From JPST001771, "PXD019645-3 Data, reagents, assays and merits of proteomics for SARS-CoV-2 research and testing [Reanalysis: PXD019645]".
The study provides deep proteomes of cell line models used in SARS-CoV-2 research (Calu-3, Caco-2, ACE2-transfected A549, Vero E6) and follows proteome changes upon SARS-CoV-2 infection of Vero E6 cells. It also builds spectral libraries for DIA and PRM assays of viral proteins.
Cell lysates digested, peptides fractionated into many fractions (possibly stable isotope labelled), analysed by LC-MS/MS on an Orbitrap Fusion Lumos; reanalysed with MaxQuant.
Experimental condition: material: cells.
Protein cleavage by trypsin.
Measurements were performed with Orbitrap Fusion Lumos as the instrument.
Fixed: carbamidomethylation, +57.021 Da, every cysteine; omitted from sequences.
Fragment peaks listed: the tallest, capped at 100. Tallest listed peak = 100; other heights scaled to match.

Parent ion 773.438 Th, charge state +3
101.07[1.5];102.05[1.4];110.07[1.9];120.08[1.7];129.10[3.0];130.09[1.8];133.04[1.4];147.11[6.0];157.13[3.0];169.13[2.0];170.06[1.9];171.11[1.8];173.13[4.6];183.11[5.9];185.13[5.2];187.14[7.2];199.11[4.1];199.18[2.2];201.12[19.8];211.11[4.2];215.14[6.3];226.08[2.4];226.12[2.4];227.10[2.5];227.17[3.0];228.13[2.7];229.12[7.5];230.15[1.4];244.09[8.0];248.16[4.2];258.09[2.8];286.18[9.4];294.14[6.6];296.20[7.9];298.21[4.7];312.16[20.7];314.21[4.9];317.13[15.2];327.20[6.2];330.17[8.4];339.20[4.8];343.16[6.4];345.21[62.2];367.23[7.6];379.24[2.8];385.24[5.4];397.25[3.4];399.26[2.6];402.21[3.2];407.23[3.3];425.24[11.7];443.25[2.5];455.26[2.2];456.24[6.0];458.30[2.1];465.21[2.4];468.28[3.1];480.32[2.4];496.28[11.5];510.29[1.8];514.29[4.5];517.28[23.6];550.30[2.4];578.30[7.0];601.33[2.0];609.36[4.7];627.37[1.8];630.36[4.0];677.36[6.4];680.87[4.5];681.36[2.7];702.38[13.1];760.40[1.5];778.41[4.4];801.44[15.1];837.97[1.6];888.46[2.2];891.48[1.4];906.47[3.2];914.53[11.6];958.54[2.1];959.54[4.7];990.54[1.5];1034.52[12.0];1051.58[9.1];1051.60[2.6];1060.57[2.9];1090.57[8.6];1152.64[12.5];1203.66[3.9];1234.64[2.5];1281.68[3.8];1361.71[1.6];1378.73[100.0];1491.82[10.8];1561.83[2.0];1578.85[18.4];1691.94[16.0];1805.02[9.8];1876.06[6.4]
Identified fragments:
| m/z | ion |
|---|---|
| 1378.73 | y_12 |
| 345.21 | y_3 |
| 312.16 | b_3-H2O |
| 201.12 | a_2 |
| 1578.85 | y_14 |
| 1691.94 | y_15 |
| 801.44 | y_7 |
| 702.38 | y_6 |
| 1152.64 | y_10 |
| 425.24 | b_4-H2O |
| 914.53 | y_8 |
| 496.28 | b_5-H2O |
| 1491.82 | y_13 |
| 1805.02 | y_16 |
| 286.18 | int(TLA) |
| 1051.58 | y_9 |
| 330.17 | b_3 |
| 296.20 | int(VTL-H2O) |
| 229.12 | b_2 |
| 187.14 | int(TL-CO) |
| 578.30 | int(PETHL) |
| 1876.06 | y_17 |
| 677.36 | int(PETHLV) |
| 215.14 | int(TL) |
| 327.20 | y_3-H2O |
| 456.24 | y_4-NH3 |
| 147.11 | y_1 |
| 385.24 | int(VTLA) |
| 185.13 | int(LA) |
| 314.21 | int(VTL) |
| 298.21 | int(LAL) |
| 609.36 | b_6-H2O |
| 680.87 | y_12-H2O^2+ |
| 514.29 | b_5 |
| 248.16 | y_2 |
| 211.11 | b_2-H2O |
| 199.11 | int(PT) |
| 1281.68 | y_11 |
| 227.17 | int(LL) |
| 157.13 | int(LA-CO) |
| 129.10 | y_1-H2O |
| 228.13 | y_4-H2O^2+ |
| 681.36 | y_12-NH3^2+ |
| 399.26 | int(TLAL) |
| 227.10 | int(PE) |
| 443.25 | b_4 |
| 465.21 | int(PETH) |
| 226.12 | int(QP) |
| 455.26 | y_4-H2O |
| 199.18 | int(LL-CO) |
| 601.33 | y_5 |
| 1561.83 | y_14-NH3 |
| 110.07 | immonium H |
| 171.11 | int(PT-CO) |
| 130.09 | y_1-NH3 |
| 627.37 | b_6 |
| 1361.71 | y_12-NH3 |
| 101.07 | immonium Q |
| 230.15 | y_2-H2O |
| 102.05 | a_1 |
Best candidate: EVTLALLSLPETHLVTQQPTK [0.99]
Chemical formula: C104H176N26O33
Cleavages seen: 18 of 20
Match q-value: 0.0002
Stretches of unproven order: E1-V2